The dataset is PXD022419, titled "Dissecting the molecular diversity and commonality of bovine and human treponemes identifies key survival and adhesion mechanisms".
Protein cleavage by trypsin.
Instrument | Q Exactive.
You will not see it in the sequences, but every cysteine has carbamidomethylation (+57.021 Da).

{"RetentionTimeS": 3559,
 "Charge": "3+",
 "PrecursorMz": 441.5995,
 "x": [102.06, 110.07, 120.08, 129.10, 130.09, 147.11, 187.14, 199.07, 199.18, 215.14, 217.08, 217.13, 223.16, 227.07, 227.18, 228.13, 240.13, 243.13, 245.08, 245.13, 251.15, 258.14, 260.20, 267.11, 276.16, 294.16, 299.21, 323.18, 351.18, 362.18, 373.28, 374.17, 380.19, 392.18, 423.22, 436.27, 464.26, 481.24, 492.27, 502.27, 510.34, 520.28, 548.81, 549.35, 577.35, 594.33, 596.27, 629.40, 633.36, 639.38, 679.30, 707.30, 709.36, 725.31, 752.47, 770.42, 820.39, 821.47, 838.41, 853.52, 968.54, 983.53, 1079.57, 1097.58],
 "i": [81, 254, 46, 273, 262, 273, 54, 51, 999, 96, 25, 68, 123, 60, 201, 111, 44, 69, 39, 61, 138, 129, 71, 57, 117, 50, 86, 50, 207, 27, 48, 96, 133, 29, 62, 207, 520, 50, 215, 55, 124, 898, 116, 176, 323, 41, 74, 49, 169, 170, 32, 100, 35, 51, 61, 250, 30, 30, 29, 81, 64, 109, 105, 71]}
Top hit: LLLGGVHIPFEK, probability 99%
Elemental formula: C64H103N15O15
Monoisotopic mass: 1321.7758 Da
Mass error: +0.7 ppm
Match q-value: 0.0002
From protein: 2-C-methyl-D-erythritol 2,4-cyclodiphosphate synthase (ispF, A0A0B7GRL2)
Position in protein: 19-30
Fragment matches: {"102.06": "E immonium", "110.07": "H immonium", "120.08": "F immonium", "129.10": "y1-H2O", "130.09": "y1-NH3", "147.11": "y1", "199.18": "a2", "217.13": "int. PF-CO", "223.16": "int. HI-CO", "227.18": "b2", "228.13": "int. LGG", "245.13": "int. PF", "251.15": "int. HI", "258.14": "y2-H2O", "276.16": "y2", "294.16": "int. GVH", "351.18": "int. GGVH", "374.17": "int. PFE", "423.22": "y3", "492.27": "y9++", "502.27": "y4-H2O", "520.28": "y4", "548.81": "y10++", "633.36": "y5", "770.42": "y6", "983.53": "y9"}
Likely interfering peptide: LIEDTLEHILK [z=3] - y2 260.20, y3 373.28, y4 510.34, y5 639.38, y6 752.47, y7 853.52, y8 968.54, y9 1097.58